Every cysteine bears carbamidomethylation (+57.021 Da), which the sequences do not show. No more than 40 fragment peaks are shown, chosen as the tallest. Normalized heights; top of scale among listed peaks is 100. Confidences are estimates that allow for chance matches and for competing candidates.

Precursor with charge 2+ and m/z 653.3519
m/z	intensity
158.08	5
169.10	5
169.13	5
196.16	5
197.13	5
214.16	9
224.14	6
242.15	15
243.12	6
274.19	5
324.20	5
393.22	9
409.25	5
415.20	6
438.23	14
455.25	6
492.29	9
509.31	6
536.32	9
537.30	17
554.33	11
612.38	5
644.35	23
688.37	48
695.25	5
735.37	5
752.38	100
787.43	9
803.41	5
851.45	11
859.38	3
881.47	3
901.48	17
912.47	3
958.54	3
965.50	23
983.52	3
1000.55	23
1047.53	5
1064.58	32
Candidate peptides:
#1 QIVNVPSFM[Oxidation]VR: secure
Modifications: oxidation on M9
Formula: C58H96N16O16S
Precursor mass error: -1.4 ppm
Bond coverage: 5 of 10
Peak assignments: a2 at 214.16, b2-H2O at 224.14, b2 at 242.15, y2 at 274.19, b3-NH3 at 324.20, b4-NH3 at 438.23, b5-H2O at 536.32, b5-NH3 at 537.30, b5 at 554.33, p-H2O^2 at 644.35, y6-NH3 at 735.37, y6 at 752.38, y7 at 851.45, y8 at 965.50, y9-NH3 at 1047.53, y9 at 1064.58

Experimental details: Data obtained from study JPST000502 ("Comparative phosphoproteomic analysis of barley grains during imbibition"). Sample conditions: organism: Hordeum vulgare; strain: Golden Promise; material: embryo; extract: phosphopeptide enrichment (HAMMOC, titania). Digested with trypsin. Measured on TripleTOF 5600.